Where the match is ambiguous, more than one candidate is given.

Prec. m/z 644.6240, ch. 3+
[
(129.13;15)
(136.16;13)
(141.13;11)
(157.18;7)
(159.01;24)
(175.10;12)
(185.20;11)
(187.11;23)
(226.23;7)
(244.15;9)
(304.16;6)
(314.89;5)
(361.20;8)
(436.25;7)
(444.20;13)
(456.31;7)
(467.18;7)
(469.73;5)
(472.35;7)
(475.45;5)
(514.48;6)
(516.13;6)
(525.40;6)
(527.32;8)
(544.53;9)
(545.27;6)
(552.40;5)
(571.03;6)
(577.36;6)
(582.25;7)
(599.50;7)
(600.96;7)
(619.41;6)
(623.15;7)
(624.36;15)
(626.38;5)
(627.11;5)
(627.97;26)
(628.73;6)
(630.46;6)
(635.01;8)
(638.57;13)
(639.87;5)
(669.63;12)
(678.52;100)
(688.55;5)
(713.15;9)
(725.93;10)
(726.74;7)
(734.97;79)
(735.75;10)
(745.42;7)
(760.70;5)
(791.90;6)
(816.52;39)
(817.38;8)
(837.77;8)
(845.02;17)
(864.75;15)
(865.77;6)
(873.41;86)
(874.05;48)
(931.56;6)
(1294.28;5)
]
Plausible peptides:
1. GEGGYLTNSEGERFMER (confidence 0.99)
Precursor mass error: +1.2 ppm; Backbone bonds with an ion: 11 of 16; Precursor neutral mass: 1930.850 Da
Peak identities: {"678.52": "y(11)++", "873.41": "y(15)++", "734.97": "y(12)++", "816.52": "y(13)++", "627.97": "y(10)++", "159.01": "a(2)+", "187.11": "b(2)+", "845.02": "y(14)++", "864.75": "y(15)-H2O++ or y(15)-NH3++", "638.57": "parent-H2O+++", "136.16": "Y immonium", "175.10": "y(1)+", "669.63": "y(11)-H2O++", "725.93": "y(12)-H2O++", "244.15": "b(3)+", "527.32": "y(8)++", "226.23": "b(3)-H2O+", "157.18": "y(1)-H2O+", "582.25": "y(4)+", "436.25": "a(5)+", "304.16": "y(2)+", "571.03": "y(9)++", "577.36": "b(6)+"}

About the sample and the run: The sample derives from Methylorubrum extorquens PA1. The sample: strain: PA1; material: bacterial cells. The enzyme used for digestion was trypsin. Spectra were acquired by HCD fragmentation; the instrument was Orbitrap Fusion. Fragment m/z values are accurate only to about 0.5.